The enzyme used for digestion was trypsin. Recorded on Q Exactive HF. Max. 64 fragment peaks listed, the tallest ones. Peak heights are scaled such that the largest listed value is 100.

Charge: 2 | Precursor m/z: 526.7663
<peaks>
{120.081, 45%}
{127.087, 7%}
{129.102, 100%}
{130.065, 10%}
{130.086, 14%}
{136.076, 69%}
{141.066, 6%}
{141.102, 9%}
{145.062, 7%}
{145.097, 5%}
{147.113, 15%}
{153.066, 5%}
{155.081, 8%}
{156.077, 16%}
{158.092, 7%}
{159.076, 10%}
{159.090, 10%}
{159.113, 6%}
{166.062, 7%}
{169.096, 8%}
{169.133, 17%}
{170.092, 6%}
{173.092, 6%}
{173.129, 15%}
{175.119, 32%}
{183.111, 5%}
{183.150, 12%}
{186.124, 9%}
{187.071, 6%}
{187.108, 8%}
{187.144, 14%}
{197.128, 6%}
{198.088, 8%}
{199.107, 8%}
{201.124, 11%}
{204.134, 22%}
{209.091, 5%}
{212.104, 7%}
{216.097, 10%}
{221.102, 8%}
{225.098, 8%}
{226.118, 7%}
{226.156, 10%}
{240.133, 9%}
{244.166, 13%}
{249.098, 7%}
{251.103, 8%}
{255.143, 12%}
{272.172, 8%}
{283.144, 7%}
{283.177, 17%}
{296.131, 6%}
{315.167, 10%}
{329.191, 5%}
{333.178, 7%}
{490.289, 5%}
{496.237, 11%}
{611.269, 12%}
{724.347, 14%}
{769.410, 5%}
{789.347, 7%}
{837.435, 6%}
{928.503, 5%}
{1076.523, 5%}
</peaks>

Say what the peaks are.
y1 = 147.113, y2 = 204.134, y3 = 333.178, y4 = 496.237, y5 = 611.269, y6 = 724.347, y7 = 837.435, b3 = 216.097, y1-H2O = 129.102, y1-NH3 = 130.086, y2-H2O = 186.124, y2-NH3 = 187.108, y3-H2O = 315.167, b3-H2O = 198.088, immonium Y = 136.076

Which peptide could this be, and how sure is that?
GGTIIDYEGK
Est. probability: 99%

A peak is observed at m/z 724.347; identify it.
The ion y6 accounts for m/z 724.347: the last 6 residues (IDYEGK), charge 1+.

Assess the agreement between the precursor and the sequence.
The error is -0.5 ppm relative to the theoretical m/z of 526.7666.

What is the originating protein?
UTP--glucose-1-phosphate uridylyltransferase (ABL_09084, A0A100ISC7, Aspergillus niger), residues 300 to 309; the same sequence is also encoded elsewhere (other genes: 4).